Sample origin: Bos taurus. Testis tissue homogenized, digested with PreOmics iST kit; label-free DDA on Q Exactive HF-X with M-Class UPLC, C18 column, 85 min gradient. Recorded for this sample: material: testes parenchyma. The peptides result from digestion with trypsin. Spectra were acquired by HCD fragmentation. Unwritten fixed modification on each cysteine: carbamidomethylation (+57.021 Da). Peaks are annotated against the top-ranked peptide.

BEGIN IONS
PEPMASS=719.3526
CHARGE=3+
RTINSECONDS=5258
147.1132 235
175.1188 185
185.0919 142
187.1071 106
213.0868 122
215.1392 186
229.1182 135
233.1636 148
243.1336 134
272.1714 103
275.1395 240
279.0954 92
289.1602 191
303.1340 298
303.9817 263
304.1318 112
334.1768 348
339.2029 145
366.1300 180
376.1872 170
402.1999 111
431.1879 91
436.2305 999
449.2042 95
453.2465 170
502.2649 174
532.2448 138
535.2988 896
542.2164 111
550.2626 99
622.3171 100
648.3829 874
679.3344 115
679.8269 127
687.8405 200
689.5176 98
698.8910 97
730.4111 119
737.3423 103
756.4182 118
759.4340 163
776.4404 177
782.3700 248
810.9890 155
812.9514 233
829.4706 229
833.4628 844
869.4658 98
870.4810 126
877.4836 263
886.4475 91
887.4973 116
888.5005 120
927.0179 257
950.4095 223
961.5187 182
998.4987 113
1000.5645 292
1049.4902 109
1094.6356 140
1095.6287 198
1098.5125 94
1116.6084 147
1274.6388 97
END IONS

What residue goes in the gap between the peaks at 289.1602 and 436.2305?
Difference 147.0703, in line with phenylalanine (F) (residue mass 147.0684).

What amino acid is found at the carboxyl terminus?
Residue: arginine (R).

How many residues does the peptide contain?
19 residues long.

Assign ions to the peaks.
- 175.1188: y1
- 185.0919: int. DP-CO
- 187.1071: int. SV
- 213.0868: int. DP
- 289.1602: y2
- 334.1768: b3
- 436.2305: y3
- 449.2042: int. FSVD
- 535.2988: y4
- 542.2164: int. PDSNQ
- 550.2626: b5-H2O
- 648.3829: y5
- 679.3344: y12-NH3++
- 687.8405: y12++
- 776.4404: y6
- 782.3700: b7
- 833.4628: y7
- 961.5187: y8

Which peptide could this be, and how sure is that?
LGYFSVDPDSNQGQLVFNR
Probability: 99%
Competing matches: none

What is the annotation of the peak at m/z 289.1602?
Ion: y2. m/z: 289.1602. Corresponds to the last 2 residues (NR), charge 1+.

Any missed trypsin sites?
Zero missed sites.

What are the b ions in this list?
b3 and b7.

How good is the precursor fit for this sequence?
The calculated m/z is 719.3518, so the error is +1.2 ppm.